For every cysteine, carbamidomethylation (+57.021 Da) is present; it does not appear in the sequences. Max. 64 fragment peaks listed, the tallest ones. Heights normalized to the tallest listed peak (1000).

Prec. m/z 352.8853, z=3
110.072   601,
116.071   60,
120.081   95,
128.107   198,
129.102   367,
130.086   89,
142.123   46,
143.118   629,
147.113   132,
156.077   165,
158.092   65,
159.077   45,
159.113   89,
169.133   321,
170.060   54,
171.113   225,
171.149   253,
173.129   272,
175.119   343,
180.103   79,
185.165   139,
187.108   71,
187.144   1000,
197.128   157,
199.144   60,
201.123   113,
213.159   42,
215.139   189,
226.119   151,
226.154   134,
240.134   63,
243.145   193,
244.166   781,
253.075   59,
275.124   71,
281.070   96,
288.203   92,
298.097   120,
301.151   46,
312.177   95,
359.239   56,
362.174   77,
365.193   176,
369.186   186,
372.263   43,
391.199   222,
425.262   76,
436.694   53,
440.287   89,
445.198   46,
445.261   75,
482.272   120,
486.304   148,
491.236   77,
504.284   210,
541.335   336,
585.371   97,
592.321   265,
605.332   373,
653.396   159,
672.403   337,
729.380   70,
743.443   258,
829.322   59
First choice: TLVASVNKPK
Assignment confidence: near certain
Other candidates: none in contention
Mods: none; Molecular formula: C47H85N13O14; Theoretical neutral mass: 1055.6339 Da; Cleavages seen: 8 of 9; Source protein: Isoleucine--tRNA ligase, cytoplasmic (LOC118274277, A0A2H1W1Y2); Residues: 1142-1151; Observed mass: 1055.634 Da; Stretches of unproven order: T1-L2
Ion assignments: 147.113 -> y1 | 244.166 -> y2 | 372.263 -> y3 | 486.304 -> y4 | 585.371 -> y5 | 672.403 -> y6 | 743.443 -> y7 | 215.139 -> b2 | 129.102 -> y1-H2O | 130.086 -> y1-NH3 | 226.154 -> y2-H2O | 197.128 -> b2-H2O | 187.144 -> a2 | 301.151 -> internal SVN

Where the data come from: Organisms in this study: Spodoptera frugiperda and Trichoplusia ni. The sample: strain: Sf21; material: cells; extract: tryptic peptides, high pH reversed-phase prefractionated; method: MaxQuant Andromeda peak list, HCD FTMS. Peptides were produced with trypsin as the protease. Note that fragments of known charge are reported as if singly charged.